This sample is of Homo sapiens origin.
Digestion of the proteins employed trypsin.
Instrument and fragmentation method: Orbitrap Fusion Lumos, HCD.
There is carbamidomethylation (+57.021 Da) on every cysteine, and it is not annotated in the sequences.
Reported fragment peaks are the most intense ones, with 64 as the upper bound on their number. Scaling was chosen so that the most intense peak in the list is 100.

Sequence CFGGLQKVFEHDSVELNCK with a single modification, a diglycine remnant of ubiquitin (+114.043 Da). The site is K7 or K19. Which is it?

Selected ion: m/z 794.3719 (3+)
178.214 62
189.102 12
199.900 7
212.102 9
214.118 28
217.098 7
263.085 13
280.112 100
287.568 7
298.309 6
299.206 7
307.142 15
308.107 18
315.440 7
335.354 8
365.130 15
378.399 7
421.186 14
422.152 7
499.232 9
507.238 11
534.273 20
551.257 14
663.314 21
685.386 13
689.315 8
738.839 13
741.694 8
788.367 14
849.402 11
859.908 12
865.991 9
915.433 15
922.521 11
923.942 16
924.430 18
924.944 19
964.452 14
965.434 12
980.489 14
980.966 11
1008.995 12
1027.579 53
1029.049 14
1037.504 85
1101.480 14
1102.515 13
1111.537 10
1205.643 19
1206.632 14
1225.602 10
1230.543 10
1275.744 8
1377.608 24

Ion(s) y4 at 534.273, y5 at 663.314 and y11 at 1377.608: match for K7, no match for K19. Modified at K7: CFGGLQK(gg)VFEHDSVELNCK.

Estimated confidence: 99%
Peak labels:
280.112 → a2
307.142 → y2
308.107 → b2
365.130 → b3
421.186 → y3
422.152 → b4
534.273 → y4
551.257 → y9++
663.314 → y5
689.315 → y11++
738.839 → y12++
788.367 → prec-H2O+++
849.402 → y7
859.908 → b14++
915.433 → b15-H2O++
923.942 → y14++
924.430 → b15++
964.452 → y8
980.489 → y15++
980.966 → b16++
1008.995 → y16++
1037.504 → y17++
1101.480 → y9
1102.515 → y18-NH3++
1230.543 → y10
1377.608 → y11